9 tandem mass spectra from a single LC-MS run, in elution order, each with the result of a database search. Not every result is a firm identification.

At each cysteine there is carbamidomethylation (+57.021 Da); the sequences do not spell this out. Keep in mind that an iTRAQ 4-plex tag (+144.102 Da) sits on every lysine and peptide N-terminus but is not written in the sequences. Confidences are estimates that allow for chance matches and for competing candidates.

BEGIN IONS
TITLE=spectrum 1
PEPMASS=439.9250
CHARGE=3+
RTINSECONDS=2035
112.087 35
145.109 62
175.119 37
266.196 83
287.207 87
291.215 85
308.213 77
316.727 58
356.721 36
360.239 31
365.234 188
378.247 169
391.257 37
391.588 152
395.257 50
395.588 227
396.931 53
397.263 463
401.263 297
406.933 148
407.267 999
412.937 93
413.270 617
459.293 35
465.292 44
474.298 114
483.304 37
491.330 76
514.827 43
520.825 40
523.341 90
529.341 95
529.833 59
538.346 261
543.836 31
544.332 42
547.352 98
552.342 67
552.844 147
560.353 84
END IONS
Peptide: KRSS(+79.97)LSK
Assignment confidence: high
Other possibilities: KRS(+79.97)SLSK [very low]
Localization is not certain.
Modified residues: phosphorylation on S4
Monoisotopic mass: 1316.7543 Da
Mass error: -0.8 ppm
Explained intensity: 36%
Labelled peaks for the leading candidate: 112.09 is Imm-R-NH3 | 145.11 is intact tag | 287.21 is b2 2+ | 291.22 is y1 | 360.24 is y2-H2O | 365.23 is b4-H3PO4 2+ | 378.25 is y2 | 407.27 is prec-H3PO4 3+ | 465.29 is b6-H3PO4 2+ | 474.30 is y3-NH3 | 491.33 is y3 | 560.35 is y4-H3PO4

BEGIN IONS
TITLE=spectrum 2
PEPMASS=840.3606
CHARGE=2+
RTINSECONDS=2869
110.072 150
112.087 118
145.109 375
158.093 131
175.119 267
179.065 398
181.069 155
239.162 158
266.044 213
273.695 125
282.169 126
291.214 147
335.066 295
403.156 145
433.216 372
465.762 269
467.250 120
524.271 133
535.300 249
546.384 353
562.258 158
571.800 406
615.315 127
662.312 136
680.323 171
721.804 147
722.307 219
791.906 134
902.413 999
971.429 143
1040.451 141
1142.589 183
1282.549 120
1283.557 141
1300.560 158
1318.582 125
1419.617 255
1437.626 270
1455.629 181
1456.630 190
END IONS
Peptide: HGQGSS(+79.97)PGWESGGGR
Assignment confidence: high
Modified residues: phosphorylation on S6
Monoisotopic mass: 1678.6971 Da
Mass error: +5.7 ppm
Explained intensity: 39%
Protein's organism: Mus musculus
Labelled peaks: 110.07 is Imm-H | 112.09 is Imm-R-NH3 | 145.11 is intact tag | 158.09 is y1-NH3 | 175.12 is y1 | 282.17 is b1 | 433.22 is y5 | 467.25 is b3 | 524.27 is b4 | 562.26 is y6 | 680.32 is b6-H3PO4 | 902.41 is y9 | 971.43 is y10-H3PO4 | 1300.56 is y14-H3PO4

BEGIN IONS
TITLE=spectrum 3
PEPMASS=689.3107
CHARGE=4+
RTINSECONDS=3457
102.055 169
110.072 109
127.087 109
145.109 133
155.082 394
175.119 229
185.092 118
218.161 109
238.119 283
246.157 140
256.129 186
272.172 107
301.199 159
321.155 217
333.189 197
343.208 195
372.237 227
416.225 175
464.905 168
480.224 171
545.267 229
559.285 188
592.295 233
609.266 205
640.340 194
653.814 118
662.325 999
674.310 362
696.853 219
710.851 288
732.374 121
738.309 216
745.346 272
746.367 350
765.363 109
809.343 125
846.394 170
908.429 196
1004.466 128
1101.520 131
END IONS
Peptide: TSPEPQRENAS(+79.97)PAPGTTAEEAM(+15.99)SR
Assignment confidence: very high
Modified residues: phosphorylation on S11 and oxidation on M22
Monoisotopic mass: 2753.2086 Da
Mass error: +1.9 ppm
Explained intensity: 75%
Protein's organism: Mus musculus
Labelled peaks: 102.06 is Imm-E | 127.09 is internal-PG-CO | 145.11 is intact tag | 155.08 is internal-PG | 175.12 is y1 | 185.09 is internal-SP | 218.16 is a1 | 238.12 is internal-PGT-H2O | 246.16 is b1 | 256.13 is internal-PGT | 333.19 is b2 | 416.23 is y4-CH4SO | 480.22 is y4 | 545.27 is y5-CH4SO | 559.29 is b4 | 592.30 is b9 2+ | 609.27 is y5 | 662.33 is b11-H3PO4 2+ | 674.31 is y6-CH4SO | 710.85 is b12-H3PO4 2+ | 738.31 is y6 | 745.35 is y7-CH4SO | 746.37 is b13-H3PO4 2+ | 809.34 is y7 | 846.39 is y8-CH4SO | 1004.47 is y10-CH4SO | 1101.52 is y11-CH4SO

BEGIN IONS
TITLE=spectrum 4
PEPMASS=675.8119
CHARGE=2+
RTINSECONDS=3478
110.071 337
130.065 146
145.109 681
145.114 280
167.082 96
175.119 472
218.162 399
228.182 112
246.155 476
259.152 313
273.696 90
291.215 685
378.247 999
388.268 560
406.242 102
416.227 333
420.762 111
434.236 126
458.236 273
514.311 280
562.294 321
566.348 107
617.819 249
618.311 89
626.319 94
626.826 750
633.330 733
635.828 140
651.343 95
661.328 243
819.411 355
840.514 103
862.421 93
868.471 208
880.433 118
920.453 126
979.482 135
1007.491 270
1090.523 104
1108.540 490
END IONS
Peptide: TSTWS(+79.97)GESK
Assignment confidence: very high
Modified residues: phosphorylation on S5
Monoisotopic mass: 1349.6108 Da
Mass error: -1.1 ppm
Explained intensity: 52%
Protein's organism: Mus musculus
Labelled peaks: 145.11 is intact tag | 218.16 is a1 | 246.16 is b1 | 291.22 is y1 | 378.25 is y2 | 406.24 is a3 | 416.23 is b3-H2O | 434.24 is b3 | 626.83 is prec-H3PO4 2+ | 633.33 is y5-H3PO4 | 819.41 is y6-H3PO4 | 920.45 is y7-H3PO4 | 1007.49 is y8-H3PO4

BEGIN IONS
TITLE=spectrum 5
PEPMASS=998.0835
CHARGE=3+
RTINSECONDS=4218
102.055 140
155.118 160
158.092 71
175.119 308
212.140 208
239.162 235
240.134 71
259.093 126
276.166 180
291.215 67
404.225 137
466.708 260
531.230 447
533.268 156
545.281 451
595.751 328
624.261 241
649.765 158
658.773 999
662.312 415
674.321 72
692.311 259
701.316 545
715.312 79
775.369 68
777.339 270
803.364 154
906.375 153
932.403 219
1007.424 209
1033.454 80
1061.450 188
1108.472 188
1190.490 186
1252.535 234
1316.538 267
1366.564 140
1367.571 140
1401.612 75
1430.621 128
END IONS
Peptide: REDEEEEEGS(+79.97)IVNGSTTEDEEQTR
Assignment confidence: very high
Modified residues: phosphorylation on S10
Monoisotopic mass: 2991.2224 Da
Mass error: +2.1 ppm
Explained intensity: 78%
Protein's organism: Mus musculus
Labelled peaks: 102.06 is Imm-E | 158.09 is y1-NH3 | 175.12 is y1 | 259.09 is internal-EE | 276.17 is y2 | 404.23 is y3 | 466.71 is b6 2+ | 531.23 is b7 2+ | 533.27 is y4 | 545.28 is b3 | 595.75 is b8 2+ | 624.26 is b9 2+ | 658.77 is b10-H3PO4 2+ | 662.31 is y5 | 674.32 is b4 | 715.31 is b11-H3PO4 2+ | 775.37 is a5 | 777.34 is y6 | 803.36 is b5 | 906.38 is y7 | 932.40 is b6 | 1007.42 is y8 | 1033.45 is a7 | 1061.45 is b7 | 1108.47 is y9 | 1190.49 is b8 | 1252.54 is y11 | 1316.54 is b10-H3PO4 | 1366.56 is y12 | 1367.57 is y12 M+1

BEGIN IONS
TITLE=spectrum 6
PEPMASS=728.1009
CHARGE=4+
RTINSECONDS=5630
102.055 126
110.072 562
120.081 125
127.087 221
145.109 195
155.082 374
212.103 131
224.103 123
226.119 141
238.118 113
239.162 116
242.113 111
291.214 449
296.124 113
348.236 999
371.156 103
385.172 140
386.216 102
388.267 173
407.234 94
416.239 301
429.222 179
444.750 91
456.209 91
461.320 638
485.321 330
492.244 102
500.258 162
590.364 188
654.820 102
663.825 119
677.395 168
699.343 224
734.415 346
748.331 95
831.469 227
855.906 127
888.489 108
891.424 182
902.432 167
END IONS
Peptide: SQS(+79.97)ASSIDVSTHAPSEAAAGPGSELGK
Assignment confidence: low
Other possibilities: S(+79.97)QSASSIDVSTHAPSEAAAGPGSELGK [very low]; SQSAS(+79.97)SIDVSTHAPSEAAAGPGSELGK [very low]
Localization is not certain.
Protein's organism: Mus musculus
Labelled peaks for the leading candidate: 102.06 is Imm-E | 110.07 is Imm-H | 127.09 is internal-GP-CO | 145.11 is intact tag | 155.08 is internal-GP | 212.10 is internal-GPG | 224.10 is internal-PGS-H2O | 226.12 is internal-AGP | 242.11 is internal-PGS | 291.21 is y1 | 348.24 is y2 | 371.16 is internal-PGSE | 385.17 is internal-APSE | 407.23 is y7-H2O 2+ | 416.24 is y7 2+ | 429.22 is b3-H3PO4 | 444.75 is y8 2+ | 456.21 is internal-PSEAA | 461.32 is y3 | 500.26 is b4-H3PO4 | 590.36 is y4 | 663.83 is b12-H3PO4 2+ | 677.40 is y5 | 699.34 is b13-H3PO4 2+ | 734.42 is y6 | 748.33 is b13 2+ | 831.47 is y7 | 855.91 is b16-H3PO4 2+ | 888.49 is y8 | 891.42 is b17-H3PO4 2+ | 902.43 is b8-H3PO4

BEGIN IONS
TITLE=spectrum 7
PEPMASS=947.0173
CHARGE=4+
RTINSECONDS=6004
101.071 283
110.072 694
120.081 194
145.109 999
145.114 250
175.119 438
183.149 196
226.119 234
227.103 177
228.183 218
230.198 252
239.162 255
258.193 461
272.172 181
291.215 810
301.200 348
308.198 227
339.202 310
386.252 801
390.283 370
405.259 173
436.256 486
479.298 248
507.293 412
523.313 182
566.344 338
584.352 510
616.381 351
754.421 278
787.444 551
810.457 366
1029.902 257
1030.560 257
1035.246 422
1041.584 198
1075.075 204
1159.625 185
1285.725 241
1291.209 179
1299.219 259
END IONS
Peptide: LQPTPPIQAPAPKPTAAPRPLDRES(+79.97)PGVENK
Assignment confidence: low
Other possibilities: LQPTPPIQAPAPKPT(+79.97)AAPRPLDRESPGVENK [very low]
Localization is not certain.
Protein's organism: Mus musculus
Labelled peaks for the leading candidate: 101.07 is Imm-Q | 145.11 is intact tag | 230.20 is a1 | 258.19 is b1 | 291.22 is y1 | 308.20 is internal-PPI | 339.20 is internal-PIQ | 386.25 is b2 | 405.26 is y2 | 436.26 is internal-PPIQ | 507.29 is internal-PPIQA | 566.34 is b4-H2O | 584.35 is b4 | 787.44 is y6 | 1030.56 is y18-H3PO4 2+ | 1299.22 is y22-H3PO4 2+

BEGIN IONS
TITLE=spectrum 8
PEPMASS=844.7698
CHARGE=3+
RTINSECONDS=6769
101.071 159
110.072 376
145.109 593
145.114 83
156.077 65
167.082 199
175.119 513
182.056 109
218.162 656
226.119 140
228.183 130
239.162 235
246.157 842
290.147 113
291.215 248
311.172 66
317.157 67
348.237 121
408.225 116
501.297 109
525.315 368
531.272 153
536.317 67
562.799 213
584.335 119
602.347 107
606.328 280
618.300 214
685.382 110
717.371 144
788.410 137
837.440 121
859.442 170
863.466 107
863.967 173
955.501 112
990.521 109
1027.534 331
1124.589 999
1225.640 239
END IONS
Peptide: TPLS(+79.97)PSPMKTPPAAAVSPMQR
Assignment confidence: high
Modified residues: phosphorylation on S4
Monoisotopic mass: 2531.2885 Da
Mass error: -0.4 ppm
Explained intensity: 73%
Protein's organism: Mus musculus
Labelled peaks: 101.07 is Imm-Q | 145.11 is intact tag | 175.12 is y1 | 218.16 is a1 | 246.16 is b1 | 311.17 is internal-PAAA | 408.23 is internal-PPAAA | 501.30 is internal-PMK | 525.32 is b4-H3PO4 | 531.27 is y4 | 562.80 is y11 2+ | 602.35 is internal-PMKT | 618.30 is y5 | 685.38 is internal-PSPMK | 717.37 is y6 | 788.41 is y7 | 837.44 is b13 2+ | 859.44 is y8 | 863.47 is y15 2+ | 863.97 is y15 2+ M+1 | 955.50 is y17 2+ | 1027.53 is y10 | 1124.59 is y11 | 1225.64 is y12

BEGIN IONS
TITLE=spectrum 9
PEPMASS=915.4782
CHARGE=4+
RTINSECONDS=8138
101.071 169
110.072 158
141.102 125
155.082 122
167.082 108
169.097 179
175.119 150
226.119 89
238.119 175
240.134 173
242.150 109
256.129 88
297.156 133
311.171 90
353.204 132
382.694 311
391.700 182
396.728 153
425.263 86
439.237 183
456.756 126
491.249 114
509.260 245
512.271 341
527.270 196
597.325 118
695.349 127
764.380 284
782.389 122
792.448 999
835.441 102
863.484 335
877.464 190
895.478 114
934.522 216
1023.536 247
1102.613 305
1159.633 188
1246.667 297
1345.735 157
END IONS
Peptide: AHSSPASLQLGAVS(+79.97)PGTLTASGVVSGPAAAPAAQHLR
Assignment confidence: low
Other possibilities: AHSSPASLQLGAVSPGTLTAS(+79.97)GVVSGPAAAPAAQHLR [very low]; AHSSPASLQLGAVSPGTLT(+79.97)ASGVVSGPAAAPAAQHLR [very low]; AHSSPASLQLGAVSPGT(+79.97)LTASGVVSGPAAAPAAQHLR [very low]
Localization is not certain.
Protein's organism: Mus musculus
Labelled peaks for the leading candidate: 101.07 is Imm-Q | 110.07 is Imm-H | 141.10 is internal-PA-CO | 155.08 is internal-PG | 169.10 is internal-PA | 175.12 is y1 | 226.12 is internal-GPA | 238.12 is internal-SPA-H2O | 240.13 is internal-PAA | 242.15 is internal-LQ | 256.13 is internal-SPA | 297.16 is internal-GPAA | 311.17 is internal-PAAA | 353.20 is b2 | 382.69 is b7-H2O 2+ | 391.70 is b7 2+ | 396.73 is y7 2+ | 425.26 is y3 | 439.24 is b8-H2O 2+ | 509.26 is b4-H2O | 512.27 is b9 2+ | 527.27 is b4 | 597.33 is b11 2+ | 764.38 is b7-H2O | 782.39 is b7 | 792.45 is y7 | 863.48 is y8 | 877.46 is b8-H2O | 895.48 is b8 | 934.52 is y9 | 1023.54 is b9 | 1102.61 is y11 | 1159.63 is y12 | 1246.67 is y13 | 1345.74 is y14

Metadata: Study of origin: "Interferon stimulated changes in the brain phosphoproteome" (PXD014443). Sample origin: Mus musculus. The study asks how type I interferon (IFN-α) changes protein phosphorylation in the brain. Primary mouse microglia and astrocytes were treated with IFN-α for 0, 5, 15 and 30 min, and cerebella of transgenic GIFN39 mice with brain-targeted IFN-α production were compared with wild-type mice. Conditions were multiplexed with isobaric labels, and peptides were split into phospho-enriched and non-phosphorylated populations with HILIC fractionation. Recorded for this sample: material: primary astrocytes; extract: singly phosphorylated peptides; fraction: 2. Digestion was done with trypsin. The instrument in this experiment was Q Exactive.